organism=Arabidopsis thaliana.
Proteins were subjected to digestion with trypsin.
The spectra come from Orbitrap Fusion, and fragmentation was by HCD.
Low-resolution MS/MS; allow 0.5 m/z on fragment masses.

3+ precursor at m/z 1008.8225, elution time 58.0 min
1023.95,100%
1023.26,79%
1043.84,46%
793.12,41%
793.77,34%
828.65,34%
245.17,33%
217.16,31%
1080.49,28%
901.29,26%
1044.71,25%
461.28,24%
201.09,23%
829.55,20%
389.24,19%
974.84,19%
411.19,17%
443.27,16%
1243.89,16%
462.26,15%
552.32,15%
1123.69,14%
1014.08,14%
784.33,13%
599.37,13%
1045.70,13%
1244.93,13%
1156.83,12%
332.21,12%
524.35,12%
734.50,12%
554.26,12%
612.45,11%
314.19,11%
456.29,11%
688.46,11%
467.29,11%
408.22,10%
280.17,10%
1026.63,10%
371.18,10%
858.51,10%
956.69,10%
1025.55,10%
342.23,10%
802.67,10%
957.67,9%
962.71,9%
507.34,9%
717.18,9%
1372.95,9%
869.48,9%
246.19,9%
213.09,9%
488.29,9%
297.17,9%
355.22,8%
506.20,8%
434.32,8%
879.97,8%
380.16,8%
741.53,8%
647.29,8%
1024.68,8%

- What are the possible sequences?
  EVSGPM(ox)YSLPFSEPDESISQSERPVLK
Assignment confidence: 0.99

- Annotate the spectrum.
  1023.26 y18++, 1043.84 y9, 793.12 y14++, 828.65 y7, 901.29 y16++, 1044.71 y9 13C, 829.55 y7 13C, 974.84 y17++, 1243.89 y11, 599.37 b6-H2O, 1244.93 y11 13C, 1156.83 y10, 612.45 y5, 456.29 y4, 956.69 y8, 1372.95 y12, 355.22 b4-H2O, 741.53 y6

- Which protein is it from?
  (thale cress) hypothetical protein (AT9943_LOCUS18608, A0A7G2FD53), residues 664 to 690 (other genes whose proteins hold it: 2).